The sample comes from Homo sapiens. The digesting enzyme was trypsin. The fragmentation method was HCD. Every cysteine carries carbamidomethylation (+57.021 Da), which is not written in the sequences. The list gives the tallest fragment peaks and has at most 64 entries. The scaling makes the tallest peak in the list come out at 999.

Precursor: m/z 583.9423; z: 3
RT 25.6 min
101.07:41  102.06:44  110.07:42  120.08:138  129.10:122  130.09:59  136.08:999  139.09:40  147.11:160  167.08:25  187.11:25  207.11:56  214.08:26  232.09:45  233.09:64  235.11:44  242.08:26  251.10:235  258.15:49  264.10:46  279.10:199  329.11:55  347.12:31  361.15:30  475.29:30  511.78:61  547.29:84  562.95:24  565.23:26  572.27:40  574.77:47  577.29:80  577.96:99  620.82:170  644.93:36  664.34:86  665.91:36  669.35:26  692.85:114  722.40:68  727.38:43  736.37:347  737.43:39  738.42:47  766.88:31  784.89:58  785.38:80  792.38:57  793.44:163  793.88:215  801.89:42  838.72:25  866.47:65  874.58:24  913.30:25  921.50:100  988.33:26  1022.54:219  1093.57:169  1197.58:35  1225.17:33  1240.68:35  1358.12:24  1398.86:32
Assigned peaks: 147.11: y1 | 722.40: y6 | 793.44: y7 | 921.50: y8 | 1022.54: y9 | 511.78: y9^2 | 1093.57: y10 | 547.29: y10^2 | 620.82: y11^2 | 664.34: y12^2 | 692.85: y13^2 | 736.37: y14^2 | 793.88: y15^2 | 279.10: b2 | 129.10: y1-H2O | 130.09: y1-NH3 | 258.15: y2-NH3 | 784.89: y15-H2O^2 | 785.38: y15-NH3^2 | 251.10: a2 | 207.11: internal-SF-CO | 214.08: internal-SGS-H2O | 232.09: internal-SGS | 235.11: internal-SF | 347.12: internal-DSGS | 101.07: immonium Q | 120.08: immonium F | 136.08: immonium Y
Top hit: YDSGSFATQAYRGAQK [almost certain, 99%]
Modified residues: none
Chemical formula: C76H112N22O26
Calculated mass: 1748.8118 Da
Precursor mass error: -3.8 ppm
Intensity explained: 74%
Protein's organism: Homo sapiens
Neutral mass: 1748.805 Da
Residues whose order the peaks leave open: Y11-Q15